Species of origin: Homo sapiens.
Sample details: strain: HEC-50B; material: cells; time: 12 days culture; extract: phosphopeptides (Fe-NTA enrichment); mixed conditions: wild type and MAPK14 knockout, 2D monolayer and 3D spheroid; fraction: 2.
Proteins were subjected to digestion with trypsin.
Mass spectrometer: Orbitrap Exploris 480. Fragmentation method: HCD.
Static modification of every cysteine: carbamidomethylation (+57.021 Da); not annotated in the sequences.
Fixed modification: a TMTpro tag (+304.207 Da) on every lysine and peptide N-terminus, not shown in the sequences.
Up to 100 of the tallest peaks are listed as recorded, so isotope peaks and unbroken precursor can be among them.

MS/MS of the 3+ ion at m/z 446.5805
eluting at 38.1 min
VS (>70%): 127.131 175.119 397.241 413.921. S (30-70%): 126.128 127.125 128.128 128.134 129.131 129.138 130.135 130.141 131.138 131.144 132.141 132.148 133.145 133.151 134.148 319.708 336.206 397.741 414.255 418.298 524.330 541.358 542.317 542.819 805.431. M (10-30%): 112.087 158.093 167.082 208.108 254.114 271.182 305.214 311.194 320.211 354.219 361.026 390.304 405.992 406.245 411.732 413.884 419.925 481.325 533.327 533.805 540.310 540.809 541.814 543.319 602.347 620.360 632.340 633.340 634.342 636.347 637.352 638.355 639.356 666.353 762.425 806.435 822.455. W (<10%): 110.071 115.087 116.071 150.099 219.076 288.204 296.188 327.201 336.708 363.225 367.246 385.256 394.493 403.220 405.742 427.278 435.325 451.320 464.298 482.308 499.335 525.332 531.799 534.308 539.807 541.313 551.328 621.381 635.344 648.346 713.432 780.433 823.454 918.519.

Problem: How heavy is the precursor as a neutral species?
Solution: The neutral mass is 1336.720 Da, from (m/z − 1.00728) × 3.

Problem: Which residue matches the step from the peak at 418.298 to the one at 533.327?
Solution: Difference 115.029, in line with aspartate (D) (residue mass 115.027).

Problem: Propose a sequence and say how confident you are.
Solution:
- IDS[Phospho]PPIRR [almost certain]

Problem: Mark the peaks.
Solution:
112.09 → imm. R-NH3
126.13 → reporter ion
127.13 → reporter ion
127.13 → reporter ion
128.13 → reporter ion
128.13 → reporter ion
129.13 → reporter ion
129.14 → reporter ion
130.14 → reporter ion
130.14 → reporter ion
131.14 → reporter ion
131.14 → reporter ion
132.14 → reporter ion
132.15 → reporter ion
133.15 → reporter ion
133.15 → reporter ion
134.15 → reporter ion
158.09 → y1-NH3
175.12 → y1
271.18 → y4++
305.21 → cleaved tag
311.19 → y5-NH3++
319.71 → y5++
320.21 → y5++ 13C
354.22 → y6-H3PO4++
367.25 → int(PIR)
390.30 → a1
411.73 → y7-H3PO4++
413.92 → precursor-H3PO4+++
414.26 → precursor-H3PO4+++ 13C
418.30 → b1
427.28 → y3-NH3
464.30 → int(PPIR)
524.33 → y4-NH3
525.33 → y4-NH3 13C
533.33 → b2
541.36 → y4
602.35 → b3-H3PO4
621.38 → y5-NH3
822.46 → y7-H3PO4
823.45 → y7-H3PO4 13C

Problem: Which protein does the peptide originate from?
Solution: SLIT-ROBO Rho GTPase-activating protein 1 (SRGAP1, Q7Z6B7), residues 930 to 937.